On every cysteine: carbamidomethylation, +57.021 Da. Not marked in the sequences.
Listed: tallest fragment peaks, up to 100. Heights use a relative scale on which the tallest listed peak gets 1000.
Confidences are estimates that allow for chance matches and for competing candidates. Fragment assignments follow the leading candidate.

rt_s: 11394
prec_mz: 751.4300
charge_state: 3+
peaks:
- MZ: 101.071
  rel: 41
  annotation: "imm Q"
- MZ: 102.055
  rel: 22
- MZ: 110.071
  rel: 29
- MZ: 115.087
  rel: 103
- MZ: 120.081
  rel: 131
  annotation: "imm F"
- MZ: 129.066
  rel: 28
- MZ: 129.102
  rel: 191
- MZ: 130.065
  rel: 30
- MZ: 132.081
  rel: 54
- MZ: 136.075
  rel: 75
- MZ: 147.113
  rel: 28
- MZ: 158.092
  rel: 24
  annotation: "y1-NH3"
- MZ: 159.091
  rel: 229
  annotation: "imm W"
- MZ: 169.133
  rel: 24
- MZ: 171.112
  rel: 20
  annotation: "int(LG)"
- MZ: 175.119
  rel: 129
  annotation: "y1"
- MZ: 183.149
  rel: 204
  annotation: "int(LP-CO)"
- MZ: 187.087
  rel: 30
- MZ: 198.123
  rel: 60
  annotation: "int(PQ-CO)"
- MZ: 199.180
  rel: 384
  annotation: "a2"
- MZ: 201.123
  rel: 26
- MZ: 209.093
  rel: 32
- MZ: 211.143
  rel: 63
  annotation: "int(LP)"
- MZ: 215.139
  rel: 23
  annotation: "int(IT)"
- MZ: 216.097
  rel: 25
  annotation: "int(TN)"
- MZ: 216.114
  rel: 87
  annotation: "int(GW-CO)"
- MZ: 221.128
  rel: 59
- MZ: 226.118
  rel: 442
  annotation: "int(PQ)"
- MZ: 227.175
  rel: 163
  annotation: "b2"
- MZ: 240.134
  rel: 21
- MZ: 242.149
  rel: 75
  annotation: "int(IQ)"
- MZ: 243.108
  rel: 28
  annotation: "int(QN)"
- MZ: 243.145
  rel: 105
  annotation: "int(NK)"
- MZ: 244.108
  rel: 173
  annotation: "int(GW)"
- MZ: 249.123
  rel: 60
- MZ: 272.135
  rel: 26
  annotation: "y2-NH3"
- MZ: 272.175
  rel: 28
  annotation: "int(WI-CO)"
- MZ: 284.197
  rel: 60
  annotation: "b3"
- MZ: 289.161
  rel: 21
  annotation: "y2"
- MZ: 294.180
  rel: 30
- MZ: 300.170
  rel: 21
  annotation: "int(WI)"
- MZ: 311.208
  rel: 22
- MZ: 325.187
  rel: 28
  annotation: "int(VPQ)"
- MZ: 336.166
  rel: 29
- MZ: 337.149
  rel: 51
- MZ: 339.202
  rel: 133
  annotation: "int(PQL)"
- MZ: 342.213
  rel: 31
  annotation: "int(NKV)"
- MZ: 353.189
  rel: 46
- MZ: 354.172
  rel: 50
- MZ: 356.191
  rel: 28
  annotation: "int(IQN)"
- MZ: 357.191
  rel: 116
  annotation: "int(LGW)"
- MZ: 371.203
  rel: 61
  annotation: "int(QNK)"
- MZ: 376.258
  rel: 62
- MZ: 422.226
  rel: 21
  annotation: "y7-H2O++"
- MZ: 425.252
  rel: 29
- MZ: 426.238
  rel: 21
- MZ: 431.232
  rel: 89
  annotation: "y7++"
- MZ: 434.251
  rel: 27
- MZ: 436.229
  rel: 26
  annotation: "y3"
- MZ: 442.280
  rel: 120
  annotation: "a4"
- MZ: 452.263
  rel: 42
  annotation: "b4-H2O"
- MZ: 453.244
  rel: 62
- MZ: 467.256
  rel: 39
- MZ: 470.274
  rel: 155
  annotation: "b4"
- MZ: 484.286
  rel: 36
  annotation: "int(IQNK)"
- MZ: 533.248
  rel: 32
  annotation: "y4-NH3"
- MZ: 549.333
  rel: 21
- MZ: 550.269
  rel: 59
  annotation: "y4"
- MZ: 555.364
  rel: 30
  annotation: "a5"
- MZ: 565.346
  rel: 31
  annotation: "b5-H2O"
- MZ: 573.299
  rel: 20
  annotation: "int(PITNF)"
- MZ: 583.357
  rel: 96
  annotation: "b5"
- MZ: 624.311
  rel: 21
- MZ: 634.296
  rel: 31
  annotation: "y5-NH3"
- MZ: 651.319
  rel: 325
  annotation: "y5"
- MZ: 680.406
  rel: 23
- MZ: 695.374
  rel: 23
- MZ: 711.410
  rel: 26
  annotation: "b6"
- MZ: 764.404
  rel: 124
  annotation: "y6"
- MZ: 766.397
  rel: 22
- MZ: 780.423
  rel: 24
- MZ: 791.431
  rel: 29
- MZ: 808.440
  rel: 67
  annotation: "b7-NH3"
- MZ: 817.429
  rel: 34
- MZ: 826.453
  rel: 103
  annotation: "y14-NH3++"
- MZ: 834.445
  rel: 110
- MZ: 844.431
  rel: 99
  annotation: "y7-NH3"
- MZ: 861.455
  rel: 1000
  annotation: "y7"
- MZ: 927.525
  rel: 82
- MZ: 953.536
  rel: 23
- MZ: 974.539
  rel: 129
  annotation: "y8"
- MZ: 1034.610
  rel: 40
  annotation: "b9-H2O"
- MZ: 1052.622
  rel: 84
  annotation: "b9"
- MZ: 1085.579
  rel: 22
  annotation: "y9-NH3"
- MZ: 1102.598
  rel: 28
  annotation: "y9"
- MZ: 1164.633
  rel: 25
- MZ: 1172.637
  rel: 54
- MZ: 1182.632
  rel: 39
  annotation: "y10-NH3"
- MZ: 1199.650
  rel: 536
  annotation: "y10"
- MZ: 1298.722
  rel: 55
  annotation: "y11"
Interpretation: LLGWIQNKVPQLPITNFNR as its M+1 isotope, 90%
Chemical formula: C105H167N29O26; Calculated monoisotopic mass: 2250.2637 Da; Source protein: Filamin-C (FLNC, Q14315); Observed mass: 2251.268 Da (M+1 peak)

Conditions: Derived from Homo sapiens. Sample conditions: strain: primary human umbilical vein endothelial cells (HUVEC); material: cells; extract: nuclear protein fraction; treatment: untreated control; method: Q Exactive, data-dependent label-free. Enzyme: trypsin. Fragmentation was done with HCD.